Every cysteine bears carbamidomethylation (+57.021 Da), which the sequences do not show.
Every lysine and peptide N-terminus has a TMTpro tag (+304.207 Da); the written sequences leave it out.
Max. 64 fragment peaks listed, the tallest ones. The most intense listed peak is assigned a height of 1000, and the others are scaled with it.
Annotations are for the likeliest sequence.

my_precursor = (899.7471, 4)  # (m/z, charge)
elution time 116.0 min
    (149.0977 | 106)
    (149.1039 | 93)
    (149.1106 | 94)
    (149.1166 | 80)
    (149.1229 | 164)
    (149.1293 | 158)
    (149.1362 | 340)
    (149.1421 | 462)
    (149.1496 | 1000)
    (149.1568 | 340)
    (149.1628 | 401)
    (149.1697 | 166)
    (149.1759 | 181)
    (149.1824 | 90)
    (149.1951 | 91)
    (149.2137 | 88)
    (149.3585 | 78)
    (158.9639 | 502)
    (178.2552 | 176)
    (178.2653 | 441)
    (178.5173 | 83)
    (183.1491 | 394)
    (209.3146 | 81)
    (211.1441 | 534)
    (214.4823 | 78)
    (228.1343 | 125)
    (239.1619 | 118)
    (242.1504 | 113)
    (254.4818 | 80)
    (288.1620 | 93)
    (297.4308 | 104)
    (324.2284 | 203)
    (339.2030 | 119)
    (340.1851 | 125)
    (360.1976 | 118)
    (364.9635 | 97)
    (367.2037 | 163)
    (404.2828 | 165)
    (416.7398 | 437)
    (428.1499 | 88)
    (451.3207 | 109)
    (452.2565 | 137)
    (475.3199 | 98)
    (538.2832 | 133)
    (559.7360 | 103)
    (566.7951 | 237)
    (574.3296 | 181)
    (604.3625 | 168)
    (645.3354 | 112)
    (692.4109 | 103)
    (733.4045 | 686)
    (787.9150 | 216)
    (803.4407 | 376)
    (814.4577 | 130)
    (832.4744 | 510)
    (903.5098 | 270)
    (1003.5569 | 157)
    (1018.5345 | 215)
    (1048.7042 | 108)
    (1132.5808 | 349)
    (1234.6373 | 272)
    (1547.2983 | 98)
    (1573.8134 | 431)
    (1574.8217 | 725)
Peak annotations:
228.1343: int GGI
324.2284: int PLI
339.2030: int LQP
340.1851: int PLE
360.1976: y(3)
404.2828: b(1)
475.3199: b(2)
574.3296: y(5)
604.3625: b(3)
733.4045: b(4)
803.4407: y(7)
814.4577: b(5)-H2O
832.4744: b(5)
903.5098: b(6)
1003.5569: y(9)
1018.5345: b(7)
1132.5808: b(9)
1234.6373: y(12)
1573.8134: y(15)
1574.8217: y(15)+i
Best candidate: VAEEVADGGVGGILQPLIPLESGSSLTQTLNAR 0.90
Error: +4.5 ppm
Intensity explained: 38%
Source protein: Microtubule-associated protein (Map4, A0A0G2JFH2)
Protein positions: 471-503

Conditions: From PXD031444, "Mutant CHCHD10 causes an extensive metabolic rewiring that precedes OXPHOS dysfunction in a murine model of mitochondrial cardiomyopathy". Sample source (organism): Mus musculus. Conditions of this sample: material: heart. Peptides were generated by digestion with trypsin. The fragmentation method was HCD, and the measurements were made on Orbitrap Fusion Lumos.